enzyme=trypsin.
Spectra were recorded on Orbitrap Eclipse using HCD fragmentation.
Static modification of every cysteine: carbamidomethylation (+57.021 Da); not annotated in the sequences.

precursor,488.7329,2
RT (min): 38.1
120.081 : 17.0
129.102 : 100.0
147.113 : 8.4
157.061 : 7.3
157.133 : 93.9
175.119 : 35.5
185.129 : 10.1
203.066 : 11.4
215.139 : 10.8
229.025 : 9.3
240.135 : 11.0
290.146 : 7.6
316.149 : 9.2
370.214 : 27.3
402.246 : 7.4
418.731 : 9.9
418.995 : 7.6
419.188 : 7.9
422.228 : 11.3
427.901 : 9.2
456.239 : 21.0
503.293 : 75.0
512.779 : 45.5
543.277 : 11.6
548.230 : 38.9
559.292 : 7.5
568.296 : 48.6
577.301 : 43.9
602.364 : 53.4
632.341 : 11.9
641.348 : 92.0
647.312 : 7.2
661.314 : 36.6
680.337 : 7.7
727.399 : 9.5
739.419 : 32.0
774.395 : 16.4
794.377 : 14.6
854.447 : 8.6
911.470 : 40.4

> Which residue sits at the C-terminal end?
Arginine, written R.

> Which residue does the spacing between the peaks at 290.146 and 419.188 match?
The gap equals 129.042 and corresponds to glutamate (E), which has a residue mass of 129.043.

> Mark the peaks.
175.119 y1, 290.146 y2, 419.188 y3, 548.230 y4, 661.314 y5, 774.395 y6, 203.066 b2, 316.149 b3

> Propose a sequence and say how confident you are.
* SDLLEEDR	0.99
Probable co-eluting peptide: AIKELGDHVTNLR (3+, m/z 489.28): 185.129 b2, 402.246 y3, 503.293 y4, 602.364 y5, 727.399 b7, 739.419 y6, 854.447 y7, 911.470 y8